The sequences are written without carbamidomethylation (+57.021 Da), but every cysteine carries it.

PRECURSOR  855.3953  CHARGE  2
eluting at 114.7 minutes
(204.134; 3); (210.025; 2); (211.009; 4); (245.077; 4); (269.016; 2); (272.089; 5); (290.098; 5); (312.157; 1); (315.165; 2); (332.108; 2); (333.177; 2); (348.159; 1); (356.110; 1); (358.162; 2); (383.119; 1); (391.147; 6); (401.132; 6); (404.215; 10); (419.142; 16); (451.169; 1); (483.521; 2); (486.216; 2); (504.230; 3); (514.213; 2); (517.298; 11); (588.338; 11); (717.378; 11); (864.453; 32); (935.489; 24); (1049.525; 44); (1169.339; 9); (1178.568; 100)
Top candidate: SSDEIENAFQ[Deamidated]ALAEGK, high
Modified residues: deamidation on Q10 | Chemical formula: C72H112N18O30 | Monoisotopic mass: 1708.7792 Da | Error: -1.8 ppm | Cleavages seen: 12 of 15
Fragment assignments: 204.134 (y2) | 245.077 (DE internal) | 272.089 (b3-H2O) | 290.098 (b3) | 315.165 (y3-H2O) | 332.108 (SDE internal) | 333.177 (y3) | 358.162 (DEI internal) | 391.147 (a4) | 401.132 (b4-H2O) | 404.215 (y4) | 419.142 (b4) | 486.216 (EIEN internal) | 514.213 (b5-H2O) | 517.298 (y5) | 588.338 (y6) | 717.378 (y7) | 864.453 (y8) | 935.489 (y9) | 1049.525 (y10) | 1178.568 (y11)

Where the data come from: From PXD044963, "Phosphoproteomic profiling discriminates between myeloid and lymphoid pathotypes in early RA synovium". The sample was taken from Homo sapiens. Sample conditions: material: synovial tissue biopsy; clinical group: rheumatoid arthritis, myeloid pathotype; treatment: none (treatment-naive); extract: total proteome. The enzyme used for digestion was trypsin. Data were collected on Q Exactive.